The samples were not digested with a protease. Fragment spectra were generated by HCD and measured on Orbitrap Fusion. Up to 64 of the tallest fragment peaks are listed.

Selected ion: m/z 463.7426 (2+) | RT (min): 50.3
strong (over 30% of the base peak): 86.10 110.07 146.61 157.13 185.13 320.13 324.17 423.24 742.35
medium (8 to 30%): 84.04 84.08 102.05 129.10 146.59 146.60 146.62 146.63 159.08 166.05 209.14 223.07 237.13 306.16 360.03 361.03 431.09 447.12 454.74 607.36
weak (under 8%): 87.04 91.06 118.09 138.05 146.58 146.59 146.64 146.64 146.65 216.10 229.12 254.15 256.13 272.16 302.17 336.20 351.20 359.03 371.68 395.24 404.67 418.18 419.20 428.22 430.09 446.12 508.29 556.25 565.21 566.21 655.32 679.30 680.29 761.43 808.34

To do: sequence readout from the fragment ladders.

Precursor at m/z 463.7426 and 2+, hence neutral mass 925.471 Da.

The y ladder begins at 19.018 (water plus a proton) and is read from the C-terminus:
y1 166.05: +147.03 = M(+15.99)
y2 223.07: +57.02 = G
y3 320.13: +97.06 = P
y4 419.20: +99.07 = V
y5 556.25: +137.05 = H
y6 655.32: +99.07 = V
y7 742.35: +87.03 = S
MH+ - last y ion: 184.13 = maybe A + L/I; order not shown

b-ion ladder, read starting at the N-terminus, from a single proton (1.007):
b2 185.13: +184.12 = maybe A + L/I; order not shown
b3 272.16: +87.03 = S
b5 508.29: +236.13 = maybe H + V; order not shown
b6 607.36: +99.07 = V
b8 761.43: +154.07 = maybe G + P; order not shown
Beyond the last b ion, up to the whole peptide (MH+, less water): 147.04 = M(+15.99)

Together the steps give <184.12>SVHVPGM[+15.9949], with each open stretch written as its mass.

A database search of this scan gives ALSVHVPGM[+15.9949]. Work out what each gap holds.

184.12 Da is AL, whose residues add up to 184.121.
Total: 925.469 Da calculated, 925.471 Da from the precursor.

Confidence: 0.99
Ions assigned: 86.10 [Imm-L/I] | 157.13 [a2] | 742.35 [y7] | 324.17 [int(SVH)] | 320.13 [y3] | 185.13 [b2] | 423.24 [int(SVHV)] | 110.07 [Imm-H] | 454.74 [prec-H2O 2+] | 306.16 [int(SVH-H2O)] | 166.05 [y1] | 607.36 [b6] | 223.07 [y2] | 237.13 [int(VH)] | 102.05 [y1-CH4SO] | 159.08 [y2-CH4SO] | 209.14 [int(VH-CO)] | 256.13 [y3-CH4SO] | 761.43 [b8] | 556.25 [y5] | 508.29 [b5] | 419.20 [y4] | 655.32 [y6] | 371.68 [y7 2+] | 272.16 [b3] | 428.22 [y8 2+] | 336.20 [int(VHV)] | 254.15 [b3-H2O]